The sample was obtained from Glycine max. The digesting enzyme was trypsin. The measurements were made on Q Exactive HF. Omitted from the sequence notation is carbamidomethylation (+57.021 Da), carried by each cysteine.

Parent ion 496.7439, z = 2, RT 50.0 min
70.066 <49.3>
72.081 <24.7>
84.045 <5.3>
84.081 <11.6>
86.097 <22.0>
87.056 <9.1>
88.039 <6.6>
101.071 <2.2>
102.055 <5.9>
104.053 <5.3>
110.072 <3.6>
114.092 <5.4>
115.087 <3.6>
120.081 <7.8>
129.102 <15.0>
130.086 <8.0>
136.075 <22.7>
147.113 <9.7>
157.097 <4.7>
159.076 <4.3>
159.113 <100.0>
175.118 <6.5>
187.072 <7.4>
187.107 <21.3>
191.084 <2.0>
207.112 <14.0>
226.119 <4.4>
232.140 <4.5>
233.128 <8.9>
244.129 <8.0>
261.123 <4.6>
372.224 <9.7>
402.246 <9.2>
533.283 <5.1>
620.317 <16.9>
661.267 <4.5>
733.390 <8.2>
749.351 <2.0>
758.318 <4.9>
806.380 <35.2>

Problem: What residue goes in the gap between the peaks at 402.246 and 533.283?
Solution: Gap: 131.037 | Match: methionine (M) | Residue mass: 131.040

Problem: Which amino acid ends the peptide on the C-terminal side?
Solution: Residue: arginine (R).

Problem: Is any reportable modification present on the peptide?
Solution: Modifications to report: none.

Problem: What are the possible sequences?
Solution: SVGESMAVGR 0.98

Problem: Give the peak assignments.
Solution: 175.12 -> y1, 232.14 -> y2, 402.25 -> y4, 533.28 -> y5, 620.32 -> y6, 806.38 -> y8, 187.11 -> b2, 244.13 -> b3, 226.12 -> b3-H2O, 159.11 -> a2, 129.10 -> internal-VG-CO, 157.10 -> internal-VG, 159.08 -> internal-GE-CO, 187.07 -> internal-GE, 72.08 -> imm V, 84.05 -> imm E-H2O, 102.06 -> imm E, 104.05 -> imm M

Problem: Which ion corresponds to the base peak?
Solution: The peak at m/z 159.113 comes from a2, that is, the first 2 residues (SV), charge 1+, minus CO.